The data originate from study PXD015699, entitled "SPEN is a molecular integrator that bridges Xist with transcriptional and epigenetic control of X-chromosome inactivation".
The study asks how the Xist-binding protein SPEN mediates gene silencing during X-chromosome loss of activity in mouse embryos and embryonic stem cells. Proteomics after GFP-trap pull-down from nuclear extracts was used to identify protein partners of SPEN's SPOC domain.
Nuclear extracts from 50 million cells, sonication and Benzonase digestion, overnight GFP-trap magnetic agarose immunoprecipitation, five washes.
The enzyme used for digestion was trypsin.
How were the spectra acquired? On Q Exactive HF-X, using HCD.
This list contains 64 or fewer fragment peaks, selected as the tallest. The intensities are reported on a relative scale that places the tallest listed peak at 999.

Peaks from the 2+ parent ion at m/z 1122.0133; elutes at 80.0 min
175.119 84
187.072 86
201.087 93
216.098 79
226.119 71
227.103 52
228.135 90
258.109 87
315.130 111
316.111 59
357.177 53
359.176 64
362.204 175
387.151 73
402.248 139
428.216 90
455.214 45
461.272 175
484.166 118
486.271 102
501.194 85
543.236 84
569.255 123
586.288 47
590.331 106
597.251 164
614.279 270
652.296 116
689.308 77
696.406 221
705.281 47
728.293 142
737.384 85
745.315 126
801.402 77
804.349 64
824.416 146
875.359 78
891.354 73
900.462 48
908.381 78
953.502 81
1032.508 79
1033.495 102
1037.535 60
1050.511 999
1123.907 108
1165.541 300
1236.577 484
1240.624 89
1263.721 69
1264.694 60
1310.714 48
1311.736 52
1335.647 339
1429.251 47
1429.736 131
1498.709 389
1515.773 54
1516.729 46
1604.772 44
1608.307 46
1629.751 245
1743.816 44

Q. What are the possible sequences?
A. {"ADAENLMYVADPESFEVNTK": "99%"}

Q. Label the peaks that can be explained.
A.
- 1050.511: y9
- 1236.577: y11
- 1498.709: y13
- 1335.647: y12
- 1165.541: y10
- 614.279: b6
- 1629.751: y14
- 362.204: y3
- 461.272: y4
- 597.251: b6-NH3
- 824.416: y7
- 728.293: b7-NH3
- 745.315: b7
- 484.166: b5-NH3
- 315.130: int AEN
- 201.087: int AE
- 228.135: int NL
- 428.216: int AENL
- 258.109: b3
- 187.072: b2
- 737.384: y6
- 501.194: b5
- 1032.508: y9-H2O
- 216.098: int NT
- 908.381: b8
- 387.151: b4
- 891.354: b8-NH3
- 359.176: int NLM
- 357.177: int ENL
- 227.103: int PE
- 586.288: a6